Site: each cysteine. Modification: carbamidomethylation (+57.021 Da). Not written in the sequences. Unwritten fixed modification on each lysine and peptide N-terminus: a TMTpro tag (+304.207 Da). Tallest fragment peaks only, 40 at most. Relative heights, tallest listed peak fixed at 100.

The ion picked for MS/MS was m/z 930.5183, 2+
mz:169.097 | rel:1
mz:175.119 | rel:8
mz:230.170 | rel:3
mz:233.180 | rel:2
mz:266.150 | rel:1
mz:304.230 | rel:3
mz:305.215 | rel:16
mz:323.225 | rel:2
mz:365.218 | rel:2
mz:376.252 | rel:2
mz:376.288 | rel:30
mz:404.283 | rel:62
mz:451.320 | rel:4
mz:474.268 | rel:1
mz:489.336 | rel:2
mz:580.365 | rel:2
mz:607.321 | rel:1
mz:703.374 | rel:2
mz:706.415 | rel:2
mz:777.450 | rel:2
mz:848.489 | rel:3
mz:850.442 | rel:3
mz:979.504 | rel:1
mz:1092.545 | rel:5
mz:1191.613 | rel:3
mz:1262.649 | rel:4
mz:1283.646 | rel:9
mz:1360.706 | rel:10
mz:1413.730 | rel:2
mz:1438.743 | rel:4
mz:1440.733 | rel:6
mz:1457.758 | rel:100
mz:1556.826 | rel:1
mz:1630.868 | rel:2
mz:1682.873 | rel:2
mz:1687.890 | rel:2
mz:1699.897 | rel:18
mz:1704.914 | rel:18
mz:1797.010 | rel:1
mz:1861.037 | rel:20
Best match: VPPAVNQFTQALDR (prob. 0.99)
Mods: only the fixed ones
Formula: C77[13C]7H135N21[15N]2O24
Monoisotopic mass: 1859.0226 Da
Precursor mass error: -0.3 ppm
Share of listed intensity explained: 39%
From protein: 60S ribosomal protein L7a (RPL7A, A0A9F3VZU9)
Position in protein: 83-96
Protein's organism: Python bivittatus
Observed mass: 1859.022 Da
What each peak is:
mz:169.097 | rel:1 | assignment:?
mz:175.119 | rel:8 | assignment:y1
mz:230.170 | rel:3 | assignment:?
mz:233.180 | rel:2 | assignment:?
mz:266.150 | rel:1 | assignment:internal-PPA
mz:304.230 | rel:3 | assignment:?
mz:305.215 | rel:16 | assignment:whole tag
mz:323.225 | rel:2 | assignment:?
mz:365.218 | rel:2 | assignment:internal-PPAV
mz:376.252 | rel:2 | assignment:?
mz:376.288 | rel:30 | assignment:a1
mz:404.283 | rel:62 | assignment:b1
mz:451.320 | rel:4 | assignment:?
mz:474.268 | rel:1 | assignment:y4
mz:489.336 | rel:2 | assignment:?
mz:580.365 | rel:2 | assignment:?
mz:607.321 | rel:1 | assignment:internal-PPAVNQ
mz:703.374 | rel:2 | assignment:y6
mz:706.415 | rel:2 | assignment:?
mz:777.450 | rel:2 | assignment:?
mz:848.489 | rel:3 | assignment:?
mz:850.442 | rel:3 | assignment:y7
mz:979.504 | rel:1 | assignment:?
mz:1092.545 | rel:5 | assignment:y9
mz:1191.613 | rel:3 | assignment:y10
mz:1262.649 | rel:4 | assignment:y11
mz:1283.646 | rel:9 | assignment:?
mz:1360.706 | rel:10 | assignment:?
mz:1413.730 | rel:2 | assignment:?
mz:1438.743 | rel:4 | assignment:y13-H2O
mz:1440.733 | rel:6 | assignment:?
mz:1457.758 | rel:100 | assignment:?
mz:1556.826 | rel:1 | assignment:?
mz:1630.868 | rel:2 | assignment:?
mz:1682.873 | rel:2 | assignment:?
mz:1687.890 | rel:2 | assignment:?
mz:1699.897 | rel:18 | assignment:?
mz:1704.914 | rel:18 | assignment:?
mz:1797.010 | rel:1 | assignment:?
mz:1861.037 | rel:20 | assignment:?

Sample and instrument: The specimen is from Python bivittatus. Conditions of this sample: material: heart ventricle tissue; mixed: pooled feeding timepoints (TMT multiplex). Enzyme used for proteolysis: trypsin. Instrument: Q Exactive HF-X. Note that fragments of known charge are reported as if singly charged.